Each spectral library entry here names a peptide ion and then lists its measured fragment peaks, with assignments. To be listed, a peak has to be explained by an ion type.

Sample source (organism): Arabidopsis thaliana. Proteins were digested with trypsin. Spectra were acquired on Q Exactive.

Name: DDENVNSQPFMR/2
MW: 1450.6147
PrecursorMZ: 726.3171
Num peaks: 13
474.15 16 b4
533.25 9 y4-NH3
550.28 52 y4
556.19 3 b5-NH3
573.22 12 b5
678.34 11 y5
765.37 33 y6
862.39 18 y7-NH3
879.42 100 y7
961.46 5 y8-NH3
978.49 31 y8
1075.50 7 y9-NH3
1092.53 25 y9
Conf.: high, 99%

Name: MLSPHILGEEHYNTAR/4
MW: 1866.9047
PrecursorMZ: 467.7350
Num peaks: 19
381.18 25 y6 2+
436.71 14 y7-H2O 2+
445.71 16 y7 2+
461.25 39 y4
480.58 83 y12 3+
512.92 52 y13 3+
538.74 57 y9 2+
541.93 15 y14 3+
566.27 11 b5
586.28 12 y10-H2O 2+
595.29 100 y10 2+
624.31 83 y5
651.83 61 y11 2+
679.35 15 b6
720.36 34 y12 2+
761.37 34 y6
890.41 18 y7
1076.48 61 y9
1189.56 62 y10
Conf.: high, 99%

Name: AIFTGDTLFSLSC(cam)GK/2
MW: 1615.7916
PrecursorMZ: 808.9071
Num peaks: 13
364.17 13 y3
451.19 37 y4
490.28 8 b5
564.28 19 y5
651.32 37 y6
708.33 7 y13-NH3 2+
798.39 55 y7
911.47 28 y8
1012.52 33 y9
1127.54 24 y10
1184.56 100 y11
1285.61 69 y12
1432.69 59 y13
Conf.: high, 99%

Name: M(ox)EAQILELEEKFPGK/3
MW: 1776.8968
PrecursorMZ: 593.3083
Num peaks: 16
525.27 36 b5-CH4SO
534.26 24 EEKF internal
571.97 30 precursor-CH4SO 3+
576.36 27 y5
589.26 43 b5
595.33 35 y10 2+
705.40 63 y6
707.39 34 y12-NH3 2+
751.42 22 y13 2+
767.39 30 b7-CH4SO
816.43 24 y7-H2O
834.44 100 y7
947.52 80 y8
1058.55 20 y9-H2O
1076.57 81 y9
1189.65 65 y10
Conf.: high, 99%